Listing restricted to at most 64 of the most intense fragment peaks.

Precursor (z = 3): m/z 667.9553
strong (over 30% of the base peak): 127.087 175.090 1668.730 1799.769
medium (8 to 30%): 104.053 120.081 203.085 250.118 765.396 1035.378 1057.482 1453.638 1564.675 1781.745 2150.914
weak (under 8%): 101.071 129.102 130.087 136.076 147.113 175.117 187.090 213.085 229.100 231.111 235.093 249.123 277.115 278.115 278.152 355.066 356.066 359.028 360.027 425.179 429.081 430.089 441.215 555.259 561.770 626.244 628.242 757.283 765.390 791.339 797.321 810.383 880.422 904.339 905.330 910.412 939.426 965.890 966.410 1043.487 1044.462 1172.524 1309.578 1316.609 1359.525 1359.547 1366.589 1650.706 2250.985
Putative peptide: AMMSQSGHEYDPINYMK
ID confidence: 0.99
Modified residues: none
Theoretical neutral mass: 2000.8431 Da
Matched intensity: 64%
Bond coverage: 12 of 16
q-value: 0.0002
Protein: E3 ubiquitin-protein ligase RBBP6 (RBBP6, Q7Z6E9)
Protein's organism: Homo sapiens
Observed mass: 2000.844 Da
What each peak is: y1 147.11, y2 278.15, y3 441.22, y4 555.26, y6 765.40, y7 880.42, y8 1043.49, y9 1172.52, y10 1309.58, y12 1453.64, y14 1668.73, y15 1799.77, b2 203.09, y1-H2O 129.10, y1-NH3 130.09, y13-NH3 1564.68, y14-H2O 1650.71, y15-H2O 1781.75, a2 175.09, internal-DP 213.09, internal-NY-CO 250.12, internal-NY 278.12, imm(Q) 101.07, imm(M) 104.05, imm(Y) 136.08

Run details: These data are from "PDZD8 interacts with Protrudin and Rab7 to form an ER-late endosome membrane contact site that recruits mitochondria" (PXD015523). The biological source of the sample is Homo sapiens. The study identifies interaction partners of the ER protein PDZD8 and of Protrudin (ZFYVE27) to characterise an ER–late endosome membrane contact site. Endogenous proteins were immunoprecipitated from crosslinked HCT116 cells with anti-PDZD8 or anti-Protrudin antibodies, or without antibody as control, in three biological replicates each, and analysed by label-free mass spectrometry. Experimental condition: strain: HCT116; material: cells; treatment: DSP crosslinking; extract: immunoprecipitation, on-bead tryptic digest. The peptides come from proteins digested with trypsin. The spectra were recorded on Q Exactive Plus. Fragment m/z values are singly charged equivalents where a charge could be assigned, and as recorded otherwise.